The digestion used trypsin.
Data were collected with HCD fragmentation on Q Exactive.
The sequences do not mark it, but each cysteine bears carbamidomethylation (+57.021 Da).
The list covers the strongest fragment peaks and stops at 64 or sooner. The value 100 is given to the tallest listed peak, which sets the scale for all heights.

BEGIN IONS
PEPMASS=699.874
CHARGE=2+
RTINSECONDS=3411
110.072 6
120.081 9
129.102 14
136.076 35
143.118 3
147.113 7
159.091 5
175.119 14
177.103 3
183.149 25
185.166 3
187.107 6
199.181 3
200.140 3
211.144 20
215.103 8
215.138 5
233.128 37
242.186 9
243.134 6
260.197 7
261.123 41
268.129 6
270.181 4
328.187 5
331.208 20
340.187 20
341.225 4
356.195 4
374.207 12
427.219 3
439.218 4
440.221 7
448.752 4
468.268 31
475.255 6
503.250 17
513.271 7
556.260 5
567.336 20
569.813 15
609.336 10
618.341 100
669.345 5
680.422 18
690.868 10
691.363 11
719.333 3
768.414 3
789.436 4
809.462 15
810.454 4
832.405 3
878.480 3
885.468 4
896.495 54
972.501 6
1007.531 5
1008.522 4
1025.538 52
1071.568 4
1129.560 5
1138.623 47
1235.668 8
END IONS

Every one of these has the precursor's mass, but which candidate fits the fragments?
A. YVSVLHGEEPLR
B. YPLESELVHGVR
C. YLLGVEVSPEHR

B (YPLESELVHGVR). The number of matched b and y ions is 3 for A, 18 for B and 4 for C.

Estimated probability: 99%
Identified fragments: 110.072 [Imm-H], 136.076 [Imm-Y], 175.119 [y1], 183.149 [int PL-CO], 211.144 [int PL], 215.138 [int LE-CO], 233.128 [a2], 243.134 [int LE], 261.123 [b2], 331.208 [y3], 340.187 [int PLE], 356.195 [b3-H2O], 374.207 [b3], 427.219 [int PLES], 448.752 [y8++], 468.268 [y4], 475.255 [a4], 503.250 [b4], 513.271 [y9++], 556.260 [int PLESE], 567.336 [y5], 569.813 [y10++], 609.336 [y11-H2O++], 618.341 [y11++], 669.345 [int PLESEL], 680.422 [y6], 690.868 [precursor-H2O++], 691.363 [precursor-NH3++], 809.462 [y7], 832.405 [b7], 878.480 [y8-H2O], 896.495 [y8], 1007.531 [y9-H2O], 1025.538 [y9], 1138.623 [y10], 1235.668 [y11]